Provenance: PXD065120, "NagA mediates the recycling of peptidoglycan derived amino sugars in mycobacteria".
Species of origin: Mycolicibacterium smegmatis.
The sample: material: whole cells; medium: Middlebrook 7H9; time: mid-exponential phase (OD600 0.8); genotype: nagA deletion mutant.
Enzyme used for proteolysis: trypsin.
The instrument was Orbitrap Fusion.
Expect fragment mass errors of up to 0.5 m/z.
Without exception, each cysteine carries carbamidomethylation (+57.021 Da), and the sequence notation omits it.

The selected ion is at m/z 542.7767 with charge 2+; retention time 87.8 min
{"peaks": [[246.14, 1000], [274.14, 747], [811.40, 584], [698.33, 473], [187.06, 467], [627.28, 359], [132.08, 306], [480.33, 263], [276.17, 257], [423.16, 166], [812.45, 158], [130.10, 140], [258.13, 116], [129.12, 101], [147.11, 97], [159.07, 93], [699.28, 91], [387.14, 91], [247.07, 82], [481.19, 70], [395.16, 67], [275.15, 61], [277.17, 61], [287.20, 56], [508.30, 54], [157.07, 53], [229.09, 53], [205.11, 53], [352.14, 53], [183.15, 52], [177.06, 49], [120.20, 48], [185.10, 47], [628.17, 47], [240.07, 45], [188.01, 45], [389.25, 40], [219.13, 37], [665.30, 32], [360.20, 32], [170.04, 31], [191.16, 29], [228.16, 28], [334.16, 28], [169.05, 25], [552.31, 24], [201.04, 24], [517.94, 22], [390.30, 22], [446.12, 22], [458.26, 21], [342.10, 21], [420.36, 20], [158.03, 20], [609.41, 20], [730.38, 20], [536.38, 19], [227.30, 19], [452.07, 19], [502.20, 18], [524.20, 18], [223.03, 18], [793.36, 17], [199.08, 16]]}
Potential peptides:
1. SWLAFGFEK - 99%
Mods: none
Molecular formula: C54H73N11O13
Calculated monoisotopic mass: 1083.5389 Da
Precursor error: -0.1 ppm
Protein's organism: Mycolicibacterium smegmatis
Observed mass: 1083.539 Da
Order not shown by the fragments: S1-W2
Interpreted peaks: y1 (147.11) | y2 (276.17) | y3 (423.16) | y4 (480.33) | y5 (627.28) | y6 (698.33) | y7 (811.40) | b2 (274.14) | b3 (387.14) | b4 (458.26) | y1-H2O (129.12) | y1-NH3 (130.10) | y2-H2O (258.13) | a2 (246.14) | immonium F (120.20) | immonium W (159.07) | y4 M+1 (481.19) | y5 M+1 (628.17) | y6 M+1 (699.28) | y7 M+1 (812.45)